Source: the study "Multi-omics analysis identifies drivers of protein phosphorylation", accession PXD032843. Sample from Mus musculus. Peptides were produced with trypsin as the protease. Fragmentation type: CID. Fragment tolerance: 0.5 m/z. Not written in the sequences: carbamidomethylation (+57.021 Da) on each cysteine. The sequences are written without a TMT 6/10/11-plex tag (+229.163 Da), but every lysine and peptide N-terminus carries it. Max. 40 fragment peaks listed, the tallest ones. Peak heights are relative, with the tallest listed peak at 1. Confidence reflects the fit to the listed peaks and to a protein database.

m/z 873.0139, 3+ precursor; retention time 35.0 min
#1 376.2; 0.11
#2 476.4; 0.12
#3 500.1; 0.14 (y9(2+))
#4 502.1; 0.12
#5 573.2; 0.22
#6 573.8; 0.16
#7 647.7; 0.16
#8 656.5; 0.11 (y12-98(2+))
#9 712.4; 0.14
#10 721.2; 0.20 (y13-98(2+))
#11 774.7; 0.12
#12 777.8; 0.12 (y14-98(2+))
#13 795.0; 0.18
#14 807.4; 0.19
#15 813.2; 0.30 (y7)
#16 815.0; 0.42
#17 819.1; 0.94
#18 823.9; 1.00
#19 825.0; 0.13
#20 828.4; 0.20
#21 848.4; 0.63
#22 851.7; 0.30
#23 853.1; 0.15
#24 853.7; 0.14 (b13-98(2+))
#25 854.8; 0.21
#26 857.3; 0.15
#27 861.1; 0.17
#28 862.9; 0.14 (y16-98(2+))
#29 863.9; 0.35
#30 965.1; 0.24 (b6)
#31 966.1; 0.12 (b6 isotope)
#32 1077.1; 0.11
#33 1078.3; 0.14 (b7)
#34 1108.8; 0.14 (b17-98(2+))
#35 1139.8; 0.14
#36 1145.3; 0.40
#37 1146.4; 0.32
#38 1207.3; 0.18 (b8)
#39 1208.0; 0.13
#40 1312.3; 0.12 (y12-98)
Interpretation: EM(+15.99)CEGLLEES(+79.97)DGEDEHEAGR (90%)
Mods: oxidation on M2 and phosphorylation on S10
Explained intensity: 22%
Species: Mus musculus
Observed mass: 2616.020 Da